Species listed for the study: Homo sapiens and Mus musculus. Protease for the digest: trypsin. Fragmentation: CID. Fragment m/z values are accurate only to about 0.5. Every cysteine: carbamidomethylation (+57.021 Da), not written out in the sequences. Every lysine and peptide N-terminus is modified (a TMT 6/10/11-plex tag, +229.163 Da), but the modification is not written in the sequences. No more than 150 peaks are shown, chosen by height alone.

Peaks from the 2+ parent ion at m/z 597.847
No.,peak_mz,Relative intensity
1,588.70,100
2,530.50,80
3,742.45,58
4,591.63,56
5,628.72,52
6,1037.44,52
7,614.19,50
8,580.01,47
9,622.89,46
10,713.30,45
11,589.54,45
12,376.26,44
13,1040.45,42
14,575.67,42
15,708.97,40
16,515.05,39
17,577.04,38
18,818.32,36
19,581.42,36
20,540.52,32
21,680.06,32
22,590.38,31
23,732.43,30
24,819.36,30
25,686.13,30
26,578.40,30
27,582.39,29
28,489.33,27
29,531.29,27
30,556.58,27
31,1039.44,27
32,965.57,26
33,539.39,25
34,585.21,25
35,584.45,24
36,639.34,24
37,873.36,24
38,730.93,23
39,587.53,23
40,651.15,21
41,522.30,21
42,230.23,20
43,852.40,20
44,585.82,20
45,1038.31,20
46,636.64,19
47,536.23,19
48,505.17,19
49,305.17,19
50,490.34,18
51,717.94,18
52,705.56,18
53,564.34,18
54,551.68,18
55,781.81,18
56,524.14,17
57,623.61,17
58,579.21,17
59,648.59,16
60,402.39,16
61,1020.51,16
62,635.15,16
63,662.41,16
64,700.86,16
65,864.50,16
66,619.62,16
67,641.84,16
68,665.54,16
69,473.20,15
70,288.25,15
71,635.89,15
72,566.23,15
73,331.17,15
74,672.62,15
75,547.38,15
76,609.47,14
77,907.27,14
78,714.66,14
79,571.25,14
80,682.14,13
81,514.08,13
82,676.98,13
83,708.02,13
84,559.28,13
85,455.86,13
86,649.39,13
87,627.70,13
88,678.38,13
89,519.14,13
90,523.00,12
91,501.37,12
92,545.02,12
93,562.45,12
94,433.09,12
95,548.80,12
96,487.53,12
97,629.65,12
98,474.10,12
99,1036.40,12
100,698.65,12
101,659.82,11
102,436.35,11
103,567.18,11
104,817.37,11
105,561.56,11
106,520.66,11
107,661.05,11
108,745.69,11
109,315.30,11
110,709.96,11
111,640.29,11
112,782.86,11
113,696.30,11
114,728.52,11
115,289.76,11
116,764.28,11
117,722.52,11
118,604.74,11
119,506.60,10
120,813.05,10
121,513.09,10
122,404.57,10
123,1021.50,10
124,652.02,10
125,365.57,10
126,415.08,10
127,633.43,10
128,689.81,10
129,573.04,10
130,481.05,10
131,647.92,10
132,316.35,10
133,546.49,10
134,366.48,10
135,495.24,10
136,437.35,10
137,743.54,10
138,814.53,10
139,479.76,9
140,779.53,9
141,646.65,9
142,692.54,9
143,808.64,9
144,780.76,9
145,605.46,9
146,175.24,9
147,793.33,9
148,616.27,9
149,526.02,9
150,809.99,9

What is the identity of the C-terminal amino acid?
It is arginine (R).

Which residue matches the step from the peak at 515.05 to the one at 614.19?
The match is valine (V): gap 99.14, residue mass 99.07.

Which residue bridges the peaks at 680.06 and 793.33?
Subtraction gives 113.27, which matches the residue mass of leucine or isoleucine (L/I) (113.08).

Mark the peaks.
ion	m/z
b1	331.17
b3	515.05
p-H2O^2	588.70
b4	614.19
y5	680.06
b5	742.45
b5+i	743.54
y6	793.33
b6	873.36
b7	1020.51
b7+i	1021.50

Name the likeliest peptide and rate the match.
TALVQMFR (fairly confident, 95%)

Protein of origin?
Intraflagellar transport protein 27 homolog (Ift27, Q9D0P8, Mus musculus), residues 19 to 26.